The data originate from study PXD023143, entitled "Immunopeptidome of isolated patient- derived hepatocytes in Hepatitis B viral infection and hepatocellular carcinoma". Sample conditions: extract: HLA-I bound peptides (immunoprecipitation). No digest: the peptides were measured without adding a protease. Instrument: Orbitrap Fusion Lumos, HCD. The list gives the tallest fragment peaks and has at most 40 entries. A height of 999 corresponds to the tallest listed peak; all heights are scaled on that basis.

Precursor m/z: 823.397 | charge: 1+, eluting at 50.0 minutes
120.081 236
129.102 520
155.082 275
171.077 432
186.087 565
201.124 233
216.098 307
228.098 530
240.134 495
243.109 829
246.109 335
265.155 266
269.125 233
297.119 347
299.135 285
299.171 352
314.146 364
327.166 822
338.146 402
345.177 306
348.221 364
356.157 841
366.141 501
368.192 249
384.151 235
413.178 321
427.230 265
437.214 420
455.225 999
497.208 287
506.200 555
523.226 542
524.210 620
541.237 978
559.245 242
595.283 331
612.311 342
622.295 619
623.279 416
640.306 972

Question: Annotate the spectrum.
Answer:
265.155  y2
186.087  b2
243.109  b3
314.146  b4
559.245  b7
297.119  b4-NH3
384.151  b5-NH3
541.237  b7-H2O
640.306  b8-H2O
216.098  internal GAS
228.098  internal SGT-H2O
246.109  internal SGT
345.177  internal SGTV
120.081  immonium F

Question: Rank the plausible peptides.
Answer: GQGASGTVF
Chance of being right: 99%

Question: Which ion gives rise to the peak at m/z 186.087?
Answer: The ion b2 accounts for m/z 186.087: the first 2 residues (GQ), charge 1+.